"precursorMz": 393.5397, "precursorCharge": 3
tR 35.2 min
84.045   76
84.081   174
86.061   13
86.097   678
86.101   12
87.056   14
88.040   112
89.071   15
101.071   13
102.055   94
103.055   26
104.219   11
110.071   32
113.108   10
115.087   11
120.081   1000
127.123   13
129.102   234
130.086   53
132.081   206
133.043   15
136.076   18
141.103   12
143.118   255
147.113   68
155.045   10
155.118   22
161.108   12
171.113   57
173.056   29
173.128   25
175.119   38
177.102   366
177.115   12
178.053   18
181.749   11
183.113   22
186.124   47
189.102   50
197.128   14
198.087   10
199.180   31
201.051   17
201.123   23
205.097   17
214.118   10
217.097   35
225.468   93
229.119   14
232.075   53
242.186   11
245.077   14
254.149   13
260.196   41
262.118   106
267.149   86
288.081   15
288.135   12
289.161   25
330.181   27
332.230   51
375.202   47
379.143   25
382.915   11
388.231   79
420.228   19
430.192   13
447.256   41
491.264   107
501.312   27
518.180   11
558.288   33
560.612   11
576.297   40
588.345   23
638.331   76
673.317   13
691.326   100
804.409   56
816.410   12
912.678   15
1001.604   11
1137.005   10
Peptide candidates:
1. [Carbamidomethyl]-FGLLDEDGKK (likely)
Annotated peaks: 84.05 (immonium E-18), 84.08 (immonium K-17), 86.10 (immonium L/I), 88.04 (immonium D), 102.06 (immonium E), 120.08 (immonium F), 129.10 (y1-18), 130.09 (y1-17), 143.12 (int GL-28), 147.11 (y1), 171.11 (int GL), 173.06 (int DG), 177.10 (a1), 186.12 (int GK), 201.12 (int LD-28), 205.10 (b1), 229.12 (int LD), 245.08 (int DE), 262.12 (b2), 332.23 (y3), 375.20 (b3), 430.19 (int EDGK), 447.26 (y4), 558.29 (y5-18), 576.30 (y5), 673.32 (y6-18), 691.33 (y6), 804.41 (y7)

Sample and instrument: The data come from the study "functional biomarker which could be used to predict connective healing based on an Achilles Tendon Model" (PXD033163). Sample species: Homo sapiens. Sample details: material: Achilles tendon biopsy; clinical group: acute Achilles tendon rupture; method: C18 nanoLC, Q Exactive HF, data-dependent HCD. The enzyme used for digestion was trypsin. The peptide ions were fragmented by HCD.